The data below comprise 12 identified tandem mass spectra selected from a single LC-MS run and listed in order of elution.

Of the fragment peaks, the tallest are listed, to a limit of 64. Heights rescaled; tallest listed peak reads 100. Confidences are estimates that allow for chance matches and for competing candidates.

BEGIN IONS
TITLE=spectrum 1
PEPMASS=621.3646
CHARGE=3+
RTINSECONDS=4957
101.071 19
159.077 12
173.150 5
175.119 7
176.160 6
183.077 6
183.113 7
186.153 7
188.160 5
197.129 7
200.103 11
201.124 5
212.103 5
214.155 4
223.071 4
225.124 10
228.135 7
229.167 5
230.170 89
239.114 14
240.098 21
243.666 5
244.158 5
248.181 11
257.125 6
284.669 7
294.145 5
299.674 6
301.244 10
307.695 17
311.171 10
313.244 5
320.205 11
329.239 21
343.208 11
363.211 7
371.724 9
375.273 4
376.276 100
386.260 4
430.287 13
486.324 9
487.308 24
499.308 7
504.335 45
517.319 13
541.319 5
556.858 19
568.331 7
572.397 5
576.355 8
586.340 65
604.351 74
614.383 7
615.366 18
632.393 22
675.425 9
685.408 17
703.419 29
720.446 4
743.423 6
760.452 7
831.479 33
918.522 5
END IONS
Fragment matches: 376.28 = y(1) +K(+229.16); 504.34 = y(2) +Q; 632.39 = y(3) +Q; 760.45 = y(4) +Q; 918.52 = y(6) +SA; 329.24 = b(1) +(+229.16)-V; 430.29 = b(2) +T; 517.32 = b(3) +S; 604.35 = b(4) +S; 703.42 = b(5) +V; 831.48 = b(6) +Q; 486.32 = y(2)-H2O; 487.31 = y(2)-NH3; 244.16 = y(2)-NH3^2; 614.38 = y(3)-H2O; 743.42 = y(4)-NH3; 499.31 = b(3)-H2O; 586.34 = b(4)-H2O; 685.41 = b(5)-H2O; 301.24 = a(1); 576.36 = a(4); 675.43 = a(5); 615.37 = precursor-H2O^3; 159.08 = int SA; 183.11 = int LS-H2O; 200.10 = int AQ; 201.12 = int LS; 228.14 = int VQ; 257.13 = int QQ; 101.07 = Imm-Q; 230.17 = tag ion
Candidates, best first:
1. (+229.16)-VTSSVQLSAQQQK(+229.16) (high, 99%)
Modified residues: a TMT 6/10/11-plex tag on the N-terminus and a TMT 6/10/11-plex tag on K13
Theoretical neutral mass: 1861.0675 Da
Precursor mass error: +2.4 ppm

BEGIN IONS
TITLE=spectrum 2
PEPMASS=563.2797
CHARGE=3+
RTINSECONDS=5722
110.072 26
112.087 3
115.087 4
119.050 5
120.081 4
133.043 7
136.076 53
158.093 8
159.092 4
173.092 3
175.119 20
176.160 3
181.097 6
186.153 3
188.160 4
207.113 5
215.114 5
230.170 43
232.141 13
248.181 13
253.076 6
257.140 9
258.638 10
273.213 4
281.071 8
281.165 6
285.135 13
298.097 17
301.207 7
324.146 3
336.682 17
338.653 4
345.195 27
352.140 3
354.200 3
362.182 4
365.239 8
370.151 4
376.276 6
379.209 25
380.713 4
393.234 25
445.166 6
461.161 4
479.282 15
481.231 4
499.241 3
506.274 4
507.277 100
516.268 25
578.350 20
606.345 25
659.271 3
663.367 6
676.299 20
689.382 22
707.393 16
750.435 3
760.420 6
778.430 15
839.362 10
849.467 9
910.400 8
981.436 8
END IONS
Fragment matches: 175.12 = y(1) +R; 232.14 = y(2) +G; 379.21 = y(3) +F; 516.27 = y(4) +H; 258.64 = y(4)^2; 676.30 = y(5) +C(+57.02); 338.65 = y(5)^2; 839.36 = y(6) +Y; 910.40 = y(7) +A; 981.44 = y(8) +A; 393.23 = b(1) +(+229.16)-Y; 507.28 = b(2) +N; 606.35 = b(3) +V; 707.39 = b(4) +T; 778.43 = b(5) +A; 849.47 = b(6) +A; 158.09 = y(1)-NH3; 215.11 = y(2)-NH3; 362.18 = y(3)-NH3; 499.24 = y(4)-NH3; 659.27 = y(5)-NH3; 689.38 = b(4)-H2O; 760.42 = b(5)-H2O; 365.24 = a(1); 479.28 = a(2); 578.35 = a(3); 750.44 = a(5); 173.09 = int TA; 257.14 = int HF-CO; 285.14 = int HF; 298.10 = int C(+57.02)H; 445.17 = int C(+57.02)HF; 461.16 = int YC(+57.02)H; 110.07 = Imm-H; 112.09 = Imm-R-NH3; 120.08 = Imm-F; 133.04 = Imm-C(cam); 136.08 = Imm-Y; 230.17 = tag ion
Candidates, best first:
1. (+229.16)-YNVTAAYC(+57.02)HFGR (high, 99%)
Modified residues: a TMT 6/10/11-plex tag on the N-terminus and carbamidomethylation on C8
Theoretical neutral mass: 1686.8140 Da
Precursor mass error: +2.0 ppm

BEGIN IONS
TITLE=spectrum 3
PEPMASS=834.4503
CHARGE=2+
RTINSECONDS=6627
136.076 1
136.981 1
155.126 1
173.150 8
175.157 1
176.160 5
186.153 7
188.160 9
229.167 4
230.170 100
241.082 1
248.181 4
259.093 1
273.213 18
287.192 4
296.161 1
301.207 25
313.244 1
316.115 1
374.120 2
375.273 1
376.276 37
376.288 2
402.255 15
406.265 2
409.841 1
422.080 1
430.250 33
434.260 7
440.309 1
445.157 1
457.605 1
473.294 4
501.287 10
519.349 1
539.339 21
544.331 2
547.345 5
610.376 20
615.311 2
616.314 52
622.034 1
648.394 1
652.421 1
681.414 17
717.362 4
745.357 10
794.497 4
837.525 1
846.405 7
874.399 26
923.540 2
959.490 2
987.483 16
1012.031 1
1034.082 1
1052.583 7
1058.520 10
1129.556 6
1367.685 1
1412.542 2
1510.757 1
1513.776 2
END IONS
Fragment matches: 376.28 = y(1) +K(+229.16); 539.34 = y(2) +Y; 610.38 = y(3) +A; 681.41 = y(4) +A; 794.50 = y(5) +I; 923.54 = y(6) +E; 1052.58 = y(7) +E; 1367.69 = y(10) +EAD; 301.21 = b(1) +(+229.16)-A; 430.25 = b(2) +E; 501.29 = b(3) +A; 616.31 = b(4) +D; 745.36 = b(5) +E; 874.40 = b(6) +E; 987.48 = b(7) +I; 1058.52 = b(8) +A; 1129.56 = b(9) +A; 273.21 = a(1); 402.26 = a(2); 473.29 = a(3); 717.36 = a(5); 846.41 = a(6); 959.49 = a(7); 241.08 = int EE-H2O; 259.09 = int EE; 316.12 = int EAD; 374.12 = int DEE; 445.16 = int EADE; 136.08 = Imm-Y; 230.17 = tag ion
Candidates, best first:
1. (+229.16)-AEADEEIAAYK(+229.16) (high, 99%)
Modified residues: a TMT 6/10/11-plex tag on the N-terminus and a TMT 6/10/11-plex tag on K11
Theoretical neutral mass: 1666.8820 Da
Precursor mass error: +2.4 ppm

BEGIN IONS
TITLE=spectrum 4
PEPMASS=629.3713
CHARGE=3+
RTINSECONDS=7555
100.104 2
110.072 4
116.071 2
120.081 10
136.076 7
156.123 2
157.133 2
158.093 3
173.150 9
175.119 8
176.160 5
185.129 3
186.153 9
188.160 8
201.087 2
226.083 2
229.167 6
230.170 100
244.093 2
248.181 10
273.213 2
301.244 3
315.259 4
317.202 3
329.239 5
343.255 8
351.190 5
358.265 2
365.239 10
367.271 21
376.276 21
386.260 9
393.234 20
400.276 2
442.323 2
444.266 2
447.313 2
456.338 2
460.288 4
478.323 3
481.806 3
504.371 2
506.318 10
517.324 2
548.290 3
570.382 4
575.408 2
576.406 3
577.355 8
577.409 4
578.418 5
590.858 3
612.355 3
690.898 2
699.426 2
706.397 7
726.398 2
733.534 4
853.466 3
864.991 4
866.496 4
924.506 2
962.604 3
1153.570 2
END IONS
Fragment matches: 376.28 = y(1) +K(+229.16); 733.53 = y(2) +K(+229.16); 367.27 = y(2)^2; 962.60 = y(5) +GGD; 481.81 = y(5)^2; 517.32 = y(6)^2 +A; 590.86 = y(7)^2 +F; 690.90 = y(9)^2 +AE; 393.23 = b(1) +(+229.16)-Y; 506.32 = b(2) +L; 577.36 = b(3) +A; 706.40 = b(4) +E; 853.47 = b(5) +F; 924.51 = b(6) +A; 1153.57 = b(9) +GGD; 358.27 = y(1)-H2O; 365.24 = a(1); 478.32 = a(2); 120.08 = Imm-F; 136.08 = Imm-Y; 230.17 = tag ion
Candidates, best first:
1. (+229.16)-YLAEFAGGDK(+229.16)K(+229.16) (high, 99%)
Modified residues: a TMT 6/10/11-plex tag on the N-terminus, a TMT 6/10/11-plex tag on K10 and a TMT 6/10/11-plex tag on K11
Theoretical neutral mass: 1885.0918 Da
Precursor mass error: +0.2 ppm

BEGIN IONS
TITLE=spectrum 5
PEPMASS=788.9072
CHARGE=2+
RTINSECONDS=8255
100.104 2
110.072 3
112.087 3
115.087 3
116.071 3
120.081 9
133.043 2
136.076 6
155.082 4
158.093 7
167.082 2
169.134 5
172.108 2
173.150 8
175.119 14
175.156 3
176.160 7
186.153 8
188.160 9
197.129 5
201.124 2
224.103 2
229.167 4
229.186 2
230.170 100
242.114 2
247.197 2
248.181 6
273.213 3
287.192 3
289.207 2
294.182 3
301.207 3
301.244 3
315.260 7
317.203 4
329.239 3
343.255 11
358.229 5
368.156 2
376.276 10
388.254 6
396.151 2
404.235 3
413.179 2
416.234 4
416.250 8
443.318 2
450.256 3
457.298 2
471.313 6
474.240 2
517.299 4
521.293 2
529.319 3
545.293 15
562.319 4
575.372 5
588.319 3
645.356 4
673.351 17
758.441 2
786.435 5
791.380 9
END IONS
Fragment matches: 175.12 = y(1) +R; 791.38 = y(8); 416.25 = b(1) +(+229.16)-W; 545.29 = b(2) +E; 673.35 = b(3) +Q; 786.44 = b(4) +I; 158.09 = y(1)-NH3; 388.25 = a(1); 517.30 = a(2); 645.36 = a(3); 758.44 = a(4); 224.10 = int PGS-H2O; 242.11 = int PGS; 413.18 = int PGSGN; 112.09 = Imm-R-NH3; 120.08 = Imm-F; 230.17 = tag ion
Candidates, best first:
1. (+229.16)-WEQIPGSGNFGR (fairly high, 90%)
Modified residues: a TMT 6/10/11-plex tag on the N-terminus
Theoretical neutral mass: 1575.7997 Da
Precursor mass error: +0.1 ppm

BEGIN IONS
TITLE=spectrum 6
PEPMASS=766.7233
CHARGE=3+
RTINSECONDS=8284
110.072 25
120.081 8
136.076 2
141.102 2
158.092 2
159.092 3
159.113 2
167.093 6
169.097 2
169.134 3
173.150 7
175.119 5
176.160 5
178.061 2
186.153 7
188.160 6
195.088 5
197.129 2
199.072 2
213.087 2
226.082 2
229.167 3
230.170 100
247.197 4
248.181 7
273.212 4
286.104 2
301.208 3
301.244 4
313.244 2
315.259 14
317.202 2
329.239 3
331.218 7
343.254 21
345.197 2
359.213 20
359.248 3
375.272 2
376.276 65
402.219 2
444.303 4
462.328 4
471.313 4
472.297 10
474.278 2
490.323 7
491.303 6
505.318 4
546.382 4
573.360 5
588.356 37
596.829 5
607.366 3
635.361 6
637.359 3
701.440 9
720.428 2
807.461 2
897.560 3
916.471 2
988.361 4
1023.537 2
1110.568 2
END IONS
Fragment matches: 376.28 = y(1) +K(+229.16); 491.30 = y(2) +D; 588.36 = y(3) +P; 343.25 = b(1) +(+229.16)-I; 490.32 = b(2) +F; 637.36 = b(3) +M(+15.99); 359.25 = y(1)-NH3; 474.28 = y(2)-NH3; 573.36 = b(3)-CH4SO; 720.43 = b(4)-CH4SO; 807.46 = b(5)-CH4SO; 1023.54 = b(7)-CH4SO; 1110.57 = b(8)-CH4SO; 315.26 = a(1); 462.33 = a(2); 110.07 = Imm-H; 120.08 = Imm-F; 230.17 = tag ion
Candidates, best first:
1. (+229.16)-IFM(+15.99)FSSESVNEGHPDK(+229.16) (fairly high, 90%)
Modified residues: a TMT 6/10/11-plex tag on the N-terminus, oxidation on M3 and a TMT 6/10/11-plex tag on K16
Theoretical neutral mass: 2297.1404 Da
Precursor mass error: +3.3 ppm

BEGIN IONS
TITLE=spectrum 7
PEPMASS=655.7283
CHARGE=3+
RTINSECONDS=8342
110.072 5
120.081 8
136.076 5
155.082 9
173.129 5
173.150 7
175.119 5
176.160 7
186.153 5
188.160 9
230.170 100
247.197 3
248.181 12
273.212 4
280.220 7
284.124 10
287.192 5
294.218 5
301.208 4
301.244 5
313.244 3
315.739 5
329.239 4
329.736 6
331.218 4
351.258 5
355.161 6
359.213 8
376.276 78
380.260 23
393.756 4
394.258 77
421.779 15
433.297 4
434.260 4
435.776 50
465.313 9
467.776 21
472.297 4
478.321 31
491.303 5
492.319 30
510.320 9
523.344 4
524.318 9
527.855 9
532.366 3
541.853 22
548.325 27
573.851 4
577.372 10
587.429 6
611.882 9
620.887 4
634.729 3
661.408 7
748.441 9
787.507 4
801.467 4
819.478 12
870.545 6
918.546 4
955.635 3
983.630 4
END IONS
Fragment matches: 376.28 = y(1) +K(+229.16); 491.30 = y(2) +D; 548.33 = y(3) +G; 661.41 = y(4) +L; 748.44 = y(5) +S; 819.48 = y(6) +A; 918.55 = y(7) +V; 587.43 = b(1) +(+229.16)-K(+229.16); 294.22 = b(1)^2; 329.74 = b(2)^2 +A; 787.51 = b(3) +E; 394.26 = b(3)^2; 467.78 = b(4)^2 +M(+15.99); 524.32 = b(5)^2 +I; 573.85 = b(6)^2 +V; 801.47 = y(6)-H2O; 870.55 = b(4)-CH4SO; 983.63 = b(5)-CH4SO; 230.17 = tag ion
Candidates, best first:
1. (+229.16)-K(+229.16)AEM(+15.99)IVASLGDK(+229.16) (high, 99%)
Modified residues: a TMT 6/10/11-plex tag on the N-terminus, a TMT 6/10/11-plex tag on K1, oxidation on M4 and a TMT 6/10/11-plex tag on K12
Theoretical neutral mass: 1964.1585 Da
Precursor mass error: +2.3 ppm

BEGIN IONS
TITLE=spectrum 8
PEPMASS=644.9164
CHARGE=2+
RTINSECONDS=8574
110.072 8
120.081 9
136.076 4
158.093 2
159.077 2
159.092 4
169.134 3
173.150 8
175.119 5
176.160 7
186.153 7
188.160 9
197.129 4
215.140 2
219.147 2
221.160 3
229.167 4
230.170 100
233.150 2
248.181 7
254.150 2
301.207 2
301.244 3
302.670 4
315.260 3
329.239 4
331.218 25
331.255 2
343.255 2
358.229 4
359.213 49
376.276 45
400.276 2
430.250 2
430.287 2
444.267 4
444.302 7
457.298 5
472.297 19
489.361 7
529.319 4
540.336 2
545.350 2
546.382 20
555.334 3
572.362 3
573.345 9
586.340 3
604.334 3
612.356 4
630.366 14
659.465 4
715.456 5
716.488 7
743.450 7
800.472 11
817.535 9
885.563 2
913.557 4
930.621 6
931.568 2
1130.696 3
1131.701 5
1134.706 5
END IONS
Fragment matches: 376.28 = y(1) +K(+229.16); 489.36 = y(2) +L; 546.38 = y(3) +G; 659.47 = y(4) +L; 716.49 = y(5) +G; 817.54 = y(6) +T; 930.62 = y(7) +L; 359.21 = b(1) +(+229.16)-E; 472.30 = b(2) +L; 573.35 = b(3) +T; 630.37 = b(4) +G; 743.45 = b(5) +L; 800.47 = b(6) +G; 913.56 = b(7) +L; 457.30 = y(7)-NH3^2; 555.33 = b(3)-H2O; 612.36 = b(4)-H2O; 331.22 = a(1); 444.30 = a(2); 545.35 = a(3); 715.46 = a(5); 885.56 = a(7); 159.08 = int TG; 197.13 = int LT-H2O; 215.14 = int LT; 230.17 = tag ion
Candidates, best first:
1. (+229.16)-ELTGLGLK(+229.16) (high, 99%)
Modified residues: a TMT 6/10/11-plex tag on the N-terminus and a TMT 6/10/11-plex tag on K8
Theoretical neutral mass: 1287.8168 Da
Precursor mass error: +1.1 ppm

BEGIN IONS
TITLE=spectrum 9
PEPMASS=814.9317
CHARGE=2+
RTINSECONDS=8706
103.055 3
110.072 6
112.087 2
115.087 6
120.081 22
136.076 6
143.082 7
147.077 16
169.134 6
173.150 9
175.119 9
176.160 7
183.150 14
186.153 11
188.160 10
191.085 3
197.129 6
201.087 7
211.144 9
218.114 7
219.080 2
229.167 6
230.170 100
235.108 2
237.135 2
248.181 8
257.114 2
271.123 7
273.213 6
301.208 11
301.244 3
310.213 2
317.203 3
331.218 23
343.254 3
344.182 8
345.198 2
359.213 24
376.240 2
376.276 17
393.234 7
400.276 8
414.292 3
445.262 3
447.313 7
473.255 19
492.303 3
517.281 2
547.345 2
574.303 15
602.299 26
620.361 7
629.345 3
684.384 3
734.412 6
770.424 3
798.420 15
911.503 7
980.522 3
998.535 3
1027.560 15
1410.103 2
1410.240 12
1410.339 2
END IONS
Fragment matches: 344.18 = y(3) +PLD; 1027.56 = y(9); 359.21 = b(1) +(+229.16)-E; 473.26 = b(2) +N; 602.30 = b(3) +E; 798.42 = b(5) +PV; 911.50 = b(6) +L; 998.54 = b(7) +S; 980.52 = b(7)-H2O; 331.22 = a(1); 445.26 = a(2); 574.30 = a(3); 770.42 = a(5); 310.21 = int PVL; 684.38 = int PVLSMR; 112.09 = Imm-R-NH3; 230.17 = tag ion
Candidates, best first:
1. (+229.16)-ENEPVLSMRPLD (high, 99%)
Modified residues: a TMT 6/10/11-plex tag on the N-terminus
Theoretical neutral mass: 1627.8442 Da
Precursor mass error: +2.8 ppm

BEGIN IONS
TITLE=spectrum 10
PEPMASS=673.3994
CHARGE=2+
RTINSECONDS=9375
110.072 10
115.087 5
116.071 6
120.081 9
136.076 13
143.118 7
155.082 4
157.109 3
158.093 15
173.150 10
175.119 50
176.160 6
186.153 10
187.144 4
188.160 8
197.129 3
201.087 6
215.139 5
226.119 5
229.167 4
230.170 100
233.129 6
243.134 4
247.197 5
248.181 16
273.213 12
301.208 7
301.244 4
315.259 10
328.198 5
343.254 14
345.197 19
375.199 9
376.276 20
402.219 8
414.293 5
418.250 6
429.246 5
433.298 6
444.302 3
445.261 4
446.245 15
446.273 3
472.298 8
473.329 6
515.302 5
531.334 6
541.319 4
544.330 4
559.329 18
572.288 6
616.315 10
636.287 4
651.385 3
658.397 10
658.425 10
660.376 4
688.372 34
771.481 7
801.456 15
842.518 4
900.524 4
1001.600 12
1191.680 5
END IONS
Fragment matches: 175.12 = y(1) +R; 446.27 = y(4) +TGI; 658.43 = y(6) +LV; 1001.60 = y(9) +TIE; 345.20 = b(1) +(+229.16)-D; 446.25 = b(2) +T; 559.33 = b(3) +I; 688.37 = b(4) +E; 801.46 = b(5) +L; 900.52 = b(6) +V; 157.11 = y(1)-H2O; 158.09 = y(1)-NH3; 328.20 = y(3)-NH3; 429.25 = y(4)-NH3; 541.32 = b(3)-H2O; 418.25 = a(2); 531.33 = a(3); 660.38 = a(4); 230.17 = tag ion
Candidates, best first:
1. (+229.16)-DTIELVTGIR (high, 99%)
Modified residues: a TMT 6/10/11-plex tag on the N-terminus
Theoretical neutral mass: 1344.7816 Da
Precursor mass error: +2.0 ppm

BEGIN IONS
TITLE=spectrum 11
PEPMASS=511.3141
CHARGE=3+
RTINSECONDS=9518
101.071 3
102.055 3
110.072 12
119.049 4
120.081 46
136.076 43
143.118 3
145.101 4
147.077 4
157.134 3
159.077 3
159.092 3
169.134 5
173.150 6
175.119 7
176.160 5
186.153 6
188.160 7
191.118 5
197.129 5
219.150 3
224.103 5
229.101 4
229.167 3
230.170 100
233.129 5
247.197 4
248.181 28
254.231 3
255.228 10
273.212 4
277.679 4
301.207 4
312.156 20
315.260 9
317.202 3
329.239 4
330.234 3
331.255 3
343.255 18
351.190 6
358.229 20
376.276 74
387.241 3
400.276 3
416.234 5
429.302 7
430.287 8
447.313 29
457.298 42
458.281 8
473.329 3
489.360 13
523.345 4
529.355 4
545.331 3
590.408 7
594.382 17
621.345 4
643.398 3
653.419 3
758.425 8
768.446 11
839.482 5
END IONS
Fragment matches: 376.28 = y(1) +K(+229.16); 447.31 = y(2) +A; 594.38 = y(3) +F; 358.23 = b(1) +(+229.16)-Q; 457.30 = b(2) +V; 653.42 = b(4) +PV; 768.45 = b(5) +D; 839.48 = b(6) +A; 430.29 = y(2)-NH3; 330.23 = a(1); 429.30 = a(2); 312.16 = int PVD; 101.07 = Imm-Q; 120.08 = Imm-F; 230.17 = tag ion
Candidates, best first:
1. (+229.16)-QVPVDAVFAK(+229.16) (high, 99%)
Modified residues: a TMT 6/10/11-plex tag on the N-terminus and a TMT 6/10/11-plex tag on K10
Theoretical neutral mass: 1530.9176 Da
Precursor mass error: +1.9 ppm

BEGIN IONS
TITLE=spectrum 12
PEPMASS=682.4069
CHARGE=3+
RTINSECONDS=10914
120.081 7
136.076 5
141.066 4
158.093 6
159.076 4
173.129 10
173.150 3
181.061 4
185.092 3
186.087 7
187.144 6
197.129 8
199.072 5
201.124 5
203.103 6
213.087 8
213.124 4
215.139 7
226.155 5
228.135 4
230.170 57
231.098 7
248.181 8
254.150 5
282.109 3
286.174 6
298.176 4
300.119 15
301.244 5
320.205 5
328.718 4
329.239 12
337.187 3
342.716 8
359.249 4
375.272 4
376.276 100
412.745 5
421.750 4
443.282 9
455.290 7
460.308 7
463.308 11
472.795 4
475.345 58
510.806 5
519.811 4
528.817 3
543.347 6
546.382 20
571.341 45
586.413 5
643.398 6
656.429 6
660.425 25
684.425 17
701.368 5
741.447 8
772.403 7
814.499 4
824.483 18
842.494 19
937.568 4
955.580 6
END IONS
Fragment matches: 376.28 = y(1) +K(+229.16); 475.35 = y(2) +V; 546.38 = y(3) +A; 660.43 = y(4) +N; 329.24 = b(1) +(+229.16)-V; 443.28 = b(2) +N; 571.34 = b(3) +Q; 684.43 = b(4) +I; 741.45 = b(5) +G; 842.49 = b(6) +T; 955.58 = b(7) +I; 359.25 = y(1)-NH3; 643.40 = y(4)-NH3; 824.48 = b(6)-H2O; 937.57 = b(7)-H2O; 301.24 = a(1); 543.35 = a(3); 656.43 = a(4); 814.50 = a(6); 141.07 = int GT-H2O; 158.09 = int NA-CO; 159.08 = int GT; 173.13 = int SI-CO; 186.09 = int NA; 187.14 = int TI-CO; 197.13 = int TI-H2O; 201.12 = int SI; 203.10 = int TE-CO; 213.09 = int TE-H2O; 215.14 = int TI; 228.14 = int IN; 231.10 = int TE; 230.17 = tag ion
Candidates, best first:
1. (+229.16)-VNQIGTITESINAVK(+229.16) (high, 99%)
Modified residues: a TMT 6/10/11-plex tag on the N-terminus and a TMT 6/10/11-plex tag on K15
Theoretical neutral mass: 2044.1934 Da
Precursor mass error: +2.7 ppm

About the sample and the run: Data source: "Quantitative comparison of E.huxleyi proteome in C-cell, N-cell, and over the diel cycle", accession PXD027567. The sample comes from Emiliania huxleyi. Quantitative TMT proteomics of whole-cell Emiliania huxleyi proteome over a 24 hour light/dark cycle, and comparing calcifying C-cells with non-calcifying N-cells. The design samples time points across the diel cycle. The digestion used trypsin. Measured on Q Exactive HF (HCD).